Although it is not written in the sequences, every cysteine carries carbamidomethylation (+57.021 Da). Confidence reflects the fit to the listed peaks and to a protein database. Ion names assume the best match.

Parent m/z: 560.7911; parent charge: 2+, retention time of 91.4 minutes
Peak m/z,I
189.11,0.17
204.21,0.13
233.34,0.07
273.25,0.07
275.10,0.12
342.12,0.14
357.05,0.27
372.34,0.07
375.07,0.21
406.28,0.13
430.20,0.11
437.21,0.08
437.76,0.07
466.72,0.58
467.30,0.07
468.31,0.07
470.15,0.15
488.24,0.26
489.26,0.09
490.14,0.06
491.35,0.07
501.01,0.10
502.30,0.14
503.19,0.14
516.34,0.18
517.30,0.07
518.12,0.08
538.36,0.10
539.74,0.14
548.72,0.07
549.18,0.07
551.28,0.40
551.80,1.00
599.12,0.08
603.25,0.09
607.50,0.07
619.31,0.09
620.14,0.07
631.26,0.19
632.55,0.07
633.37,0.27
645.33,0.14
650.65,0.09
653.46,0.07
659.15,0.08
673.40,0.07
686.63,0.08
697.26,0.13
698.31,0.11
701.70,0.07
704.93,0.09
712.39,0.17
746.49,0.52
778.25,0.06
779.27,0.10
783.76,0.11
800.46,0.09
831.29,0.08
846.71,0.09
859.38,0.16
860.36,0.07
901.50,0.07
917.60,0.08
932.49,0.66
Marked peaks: 204.21 is y2 +GK | 275.10 is y3 +A | 406.28 is y4 +M | 633.37 is y6 +NL | 746.49 is y7 +I | 932.49 is y8 +W | 466.72 is y8^2+ | 189.11 is b2 +ST | 375.07 is b3 +W | 488.24 is b4 +I | 917.60 is b8 | 502.30 is y5-NH3 | 551.80 is p-H2O^2+ | 489.26 is b4 13C
Ranking:
1. STWINLMAGK, probability 99%
Chemical formula: C50H81N13O14S | Theoretical neutral mass: 1119.5747 Da | Precursor error: -6.3 ppm | Bonds covered: 6 of 9

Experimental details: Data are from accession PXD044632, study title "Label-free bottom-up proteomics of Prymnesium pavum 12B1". The sample under study is from Prymnesium parvum. Recorded for this sample: strain: 12B1; material: lyophilized cell pellet; extract: tryptic peptides (urea/SDS lysate). The peptides come from proteins digested with trypsin. Instrument and fragmentation method: Orbitrap Fusion, CID. The fragment scans are low resolution (about ±0.5 m/z).